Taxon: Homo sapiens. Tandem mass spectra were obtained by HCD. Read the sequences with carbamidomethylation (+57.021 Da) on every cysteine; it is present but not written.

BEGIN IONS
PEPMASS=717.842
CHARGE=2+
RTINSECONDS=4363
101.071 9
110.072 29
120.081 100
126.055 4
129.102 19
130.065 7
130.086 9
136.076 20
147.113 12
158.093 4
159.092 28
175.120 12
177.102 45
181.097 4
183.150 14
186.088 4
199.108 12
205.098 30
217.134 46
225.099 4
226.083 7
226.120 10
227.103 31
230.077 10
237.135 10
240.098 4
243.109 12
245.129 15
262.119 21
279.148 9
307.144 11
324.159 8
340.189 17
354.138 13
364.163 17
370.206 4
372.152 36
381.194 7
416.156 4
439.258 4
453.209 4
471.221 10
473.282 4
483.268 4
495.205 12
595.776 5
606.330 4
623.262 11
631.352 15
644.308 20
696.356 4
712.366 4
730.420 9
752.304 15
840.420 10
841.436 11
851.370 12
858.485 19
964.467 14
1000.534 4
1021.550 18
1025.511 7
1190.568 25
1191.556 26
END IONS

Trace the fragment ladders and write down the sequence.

The 2+ precursor at m/z 717.842 corresponds to a neutral mass of 1433.669 Da.

Here is the y series, read from the C-terminus and starting from water plus a proton (19.018):
y1 147.113: +128.095 = K
y2 307.144: +160.031 = C(+57.02)
y3 364.163: +57.019 = G
y4 495.205: +131.042 = M
y5 623.262: +128.057 = Q
y6 752.304: +129.042 = E
y7 851.370: +99.066 = V
y8 964.467: +113.097 = L/I
y10 1190.568: +226.101 = a gap that fits E + P (order open)
Going from the last y ion to the whole peptide (MH+): 244.11 = a gap that fits F + P, or L/I + M (order open)

b ladder, read from the N-terminal end, beginning with a proton (1.007):
b2 245.129: +244.122 = a gap that fits F + P, or L/I + M (order open)
b4 471.221: +226.092 = a gap that fits E + P (order open)

From these steps alone: {244.122}{226.092}LVEQMGCK. L is written for L/I.

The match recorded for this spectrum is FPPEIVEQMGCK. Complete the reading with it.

The gap of 244.122 is FP, calculated 244.121.
The gap of 226.092 is PE, calculated 226.095.
Total: 1433.668 Da calculated, 1433.669 Da from the precursor.

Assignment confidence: confident
Peak labels: 101.071 = imm. Q | 120.081 = imm. F | 129.102 = y1-H2O | 130.086 = y1-NH3 | 147.113 = y1 | 217.134 = a2 | 245.129 = b2 | 307.144 = y2 | 340.189 = PEI internal | 364.163 = y3 | 439.258 = PEIV internal | 453.209 = b4-H2O | 471.221 = b4 | 495.205 = y4 | 595.776 = y10²⁺ | 623.262 = y5 | 644.308 = y11²⁺ | 696.356 = PEIVEQ internal | 752.304 = y6 | 851.370 = y7 | 964.467 = y8 | 1190.568 = y10